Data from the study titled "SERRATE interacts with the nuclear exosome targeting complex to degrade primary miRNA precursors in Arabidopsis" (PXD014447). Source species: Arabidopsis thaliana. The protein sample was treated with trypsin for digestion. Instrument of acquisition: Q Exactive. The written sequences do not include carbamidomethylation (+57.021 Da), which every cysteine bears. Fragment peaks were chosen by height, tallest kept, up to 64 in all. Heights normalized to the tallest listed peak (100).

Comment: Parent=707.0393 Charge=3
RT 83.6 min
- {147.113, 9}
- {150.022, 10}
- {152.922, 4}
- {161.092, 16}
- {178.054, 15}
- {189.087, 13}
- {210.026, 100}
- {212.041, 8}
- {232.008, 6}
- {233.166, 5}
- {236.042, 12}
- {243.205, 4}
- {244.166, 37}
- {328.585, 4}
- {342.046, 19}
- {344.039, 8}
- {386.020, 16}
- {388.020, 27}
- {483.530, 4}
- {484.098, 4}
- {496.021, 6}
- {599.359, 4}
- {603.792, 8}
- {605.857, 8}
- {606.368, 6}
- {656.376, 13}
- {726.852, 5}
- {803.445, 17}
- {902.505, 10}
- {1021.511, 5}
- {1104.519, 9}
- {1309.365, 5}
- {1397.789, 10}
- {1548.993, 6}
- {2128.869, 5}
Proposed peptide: TSSGSSSKPPSTIVFGNAAVPK
How sure: 90%
Modifications: none
Elemental formula: C92H151N25O32
Precursor error: +0.2 ppm
Bond coverage: 9 of 21
Measured neutral mass: 2118.096 Da
Labelled peaks:
- y(2), 244.17
- y(8), 803.45
- a(2), 161.09
- b(2), 189.09
- y(7), 656.38
- y(9), 902.51
- y(14), 1397.79
- y(1), 147.11
- b(12), 1104.52
- y(6), 599.36